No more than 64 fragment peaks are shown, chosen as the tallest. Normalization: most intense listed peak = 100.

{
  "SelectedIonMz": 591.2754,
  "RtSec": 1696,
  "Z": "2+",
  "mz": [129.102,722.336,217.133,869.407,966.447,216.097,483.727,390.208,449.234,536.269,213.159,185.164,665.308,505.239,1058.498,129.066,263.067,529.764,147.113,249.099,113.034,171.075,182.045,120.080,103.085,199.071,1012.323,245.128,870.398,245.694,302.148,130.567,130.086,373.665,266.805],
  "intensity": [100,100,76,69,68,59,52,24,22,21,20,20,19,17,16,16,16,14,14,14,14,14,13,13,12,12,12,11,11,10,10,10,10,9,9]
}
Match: TNPFGESGGSTK, 0.99
Calculated mass: 1180.5360 Da; Error: +0.2 ppm; Intensity explained: 71%; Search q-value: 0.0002; Source protein: DCC-interacting protein 13-alpha (APPL1, Q9UKG1); Position in protein: 479-490; Species: Homo sapiens; Neutral mass: 1180.536 Da
Ions assigned: 147.113 = y1, 449.234 = y5, 536.269 = y6, 665.308 = y7, 722.336 = y8, 869.407 = y9, 966.447 = y10, 483.727 = y10 2+, 216.097 = b2, 129.102 = y1-H2O, 130.086 = y1-NH3, 199.071 = b2-NH3, 217.133 = internal PF-CO, 245.128 = internal PF, 302.148 = internal PFG, 120.080 = imm F

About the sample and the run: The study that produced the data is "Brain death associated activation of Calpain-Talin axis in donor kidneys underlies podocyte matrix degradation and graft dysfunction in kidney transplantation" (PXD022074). Organism: Homo sapiens. Sample details: run type: fraction series; material: kidney cortex biopsy, pooled; fraction: gel slice 09. Peptides were produced with trypsin as the protease. Mass spectrometer: Q Exactive HF.